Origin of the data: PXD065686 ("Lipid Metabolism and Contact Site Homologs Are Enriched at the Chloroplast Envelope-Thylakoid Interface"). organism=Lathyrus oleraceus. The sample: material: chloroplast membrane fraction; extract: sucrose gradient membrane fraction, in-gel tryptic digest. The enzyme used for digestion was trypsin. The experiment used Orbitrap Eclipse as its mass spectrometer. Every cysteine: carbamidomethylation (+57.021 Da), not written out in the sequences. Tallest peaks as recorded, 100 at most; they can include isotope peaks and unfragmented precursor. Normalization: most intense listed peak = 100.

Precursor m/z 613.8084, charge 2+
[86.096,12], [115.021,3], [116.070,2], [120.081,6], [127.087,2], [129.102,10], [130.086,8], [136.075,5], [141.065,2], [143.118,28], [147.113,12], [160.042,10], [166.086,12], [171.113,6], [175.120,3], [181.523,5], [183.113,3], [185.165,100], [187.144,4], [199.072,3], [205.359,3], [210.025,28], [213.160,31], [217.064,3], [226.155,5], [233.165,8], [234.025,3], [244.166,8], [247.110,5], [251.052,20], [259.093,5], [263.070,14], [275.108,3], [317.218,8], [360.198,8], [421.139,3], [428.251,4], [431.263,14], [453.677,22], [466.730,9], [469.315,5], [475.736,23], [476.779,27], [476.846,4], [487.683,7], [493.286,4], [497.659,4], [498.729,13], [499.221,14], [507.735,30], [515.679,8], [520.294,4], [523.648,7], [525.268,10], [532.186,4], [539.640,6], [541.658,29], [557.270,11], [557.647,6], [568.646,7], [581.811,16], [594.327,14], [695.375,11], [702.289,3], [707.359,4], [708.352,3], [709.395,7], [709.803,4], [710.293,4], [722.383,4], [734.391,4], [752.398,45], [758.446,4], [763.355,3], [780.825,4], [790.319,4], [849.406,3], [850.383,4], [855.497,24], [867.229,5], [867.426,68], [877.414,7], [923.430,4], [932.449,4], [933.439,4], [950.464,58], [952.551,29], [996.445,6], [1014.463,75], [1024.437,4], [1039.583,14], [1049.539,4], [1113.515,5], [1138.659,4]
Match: LVM(+15.99)DGTYNGIK
Confidence in the match: almost certain, 99%
Formula: C53H87N13O18S | Theoretical neutral mass: 1225.6013 Da | Precursor mass error: +0.8 ppm | Share of listed intensity explained: 60% | Bonds covered: 9 of 10 | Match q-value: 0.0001 | Source protein: Cytochrome P450 monooxygenase 37 (KIW84_044339, A0A9D5AVA3) | Location: 289-299 | Taxon: Pisum sativum | Stretches of unproven order: G9-I10
Assigned peaks:
- 86.096: imm. L/I
- 129.102: y_1-H2O
- 130.086: y_1-NH3
- 136.075: imm. Y
- 143.118: GI-CO internal
- 147.113: y_1
- 171.113: GI internal
- 185.165: a_2
- 213.160: b_2
- 247.110: VM(+15.99) internal
- 263.070: M(+15.99)D internal
- 317.218: y_3
- 360.198: b_3
- 421.139: M(+15.99)DGT internal
- 431.263: y_4
- 475.736: y_9-CH4SO++
- 498.729: y_9-H2O++
- 499.221: y_9-NH3++
- 507.735: y_9++
- 525.268: y_10-CH4SO++
- 557.270: y_10++
- 581.811: precursor-CH4SO++
- 594.327: y_5
- 695.375: y_6
- 734.391: y_7-H2O
- 752.398: y_7
- 849.406: y_8-H2O
- 867.426: y_8
- 950.464: y_9-CH4SO
- 996.445: y_9-H2O
- 1014.463: y_9
- 1113.515: y_10